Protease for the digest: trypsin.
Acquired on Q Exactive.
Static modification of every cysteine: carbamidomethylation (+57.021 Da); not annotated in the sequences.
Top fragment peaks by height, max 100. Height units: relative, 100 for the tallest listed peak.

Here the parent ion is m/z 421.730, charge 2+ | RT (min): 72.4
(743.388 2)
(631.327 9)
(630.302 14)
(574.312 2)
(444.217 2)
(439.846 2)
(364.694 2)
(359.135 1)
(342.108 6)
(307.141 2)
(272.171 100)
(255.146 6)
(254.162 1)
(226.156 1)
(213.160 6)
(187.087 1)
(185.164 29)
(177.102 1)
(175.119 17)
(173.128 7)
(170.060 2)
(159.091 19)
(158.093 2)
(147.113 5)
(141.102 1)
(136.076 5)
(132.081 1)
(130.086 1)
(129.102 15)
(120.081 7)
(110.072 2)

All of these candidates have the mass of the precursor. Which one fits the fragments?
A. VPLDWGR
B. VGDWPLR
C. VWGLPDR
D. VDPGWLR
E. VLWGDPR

Best fit: E

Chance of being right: 0.99
Labelled peaks: 175.119 = y1; 272.171 = y2; 444.217 = y4; 630.302 = y5; 743.388 = y6; 213.160 = b2; 158.093 = y1-NH3; 254.162 = y2-H2O; 255.146 = y2-NH3; 307.141 = y5-NH3++; 185.164 = a2; 359.135 = internal-WGD; 159.091 = imm. W